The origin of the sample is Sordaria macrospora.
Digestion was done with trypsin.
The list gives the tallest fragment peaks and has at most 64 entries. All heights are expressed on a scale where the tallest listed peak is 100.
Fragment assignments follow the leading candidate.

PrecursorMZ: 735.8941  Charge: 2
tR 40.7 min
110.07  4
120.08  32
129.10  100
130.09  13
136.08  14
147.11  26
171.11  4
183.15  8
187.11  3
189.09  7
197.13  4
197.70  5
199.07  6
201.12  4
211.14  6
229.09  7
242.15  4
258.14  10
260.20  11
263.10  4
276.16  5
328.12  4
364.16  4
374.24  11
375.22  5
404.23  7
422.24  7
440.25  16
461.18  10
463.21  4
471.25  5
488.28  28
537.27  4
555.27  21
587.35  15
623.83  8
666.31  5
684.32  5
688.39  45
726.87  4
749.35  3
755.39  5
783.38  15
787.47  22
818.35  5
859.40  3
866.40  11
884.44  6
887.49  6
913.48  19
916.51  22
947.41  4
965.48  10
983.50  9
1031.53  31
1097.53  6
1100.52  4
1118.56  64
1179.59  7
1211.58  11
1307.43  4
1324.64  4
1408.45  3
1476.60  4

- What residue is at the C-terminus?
  Lysine, symbol K.

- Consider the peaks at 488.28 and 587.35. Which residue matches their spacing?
  Here the gap is 99.07, a match for valine (V) with its residue mass of 99.07.

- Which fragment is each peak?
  {"129.10": "y1-H2O", "1118.56": "y10", "688.39": "y6", "1031.53": "y9", "488.28": "y4", "147.11": "y1", "916.51": "y8", "787.47": "y7", "555.27": "b5", "440.25": "b4", "783.38": "b7", "587.35": "y5", "130.09": "y1-NH3", "374.24": "y3", "260.20": "y2", "1211.58": "b11", "965.48": "b9-H2O", "983.50": "b9", "623.83": "y11 2+", "422.24": "b4-H2O", "229.09": "int. NN", "1097.53": "b10", "884.44": "b8", "471.25": "y4-NH3", "684.32": "b6", "755.39": "a7", "666.31": "b6-H2O", "537.27": "b5-H2O", "201.12": "int. VT", "197.13": "a2"}

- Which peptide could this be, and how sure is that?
  (-17.03)-QLKSDEVTVNNLK (confidence 99%)

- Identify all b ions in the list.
  b4, b5, b6, b7, b8, b9, b10 and b11.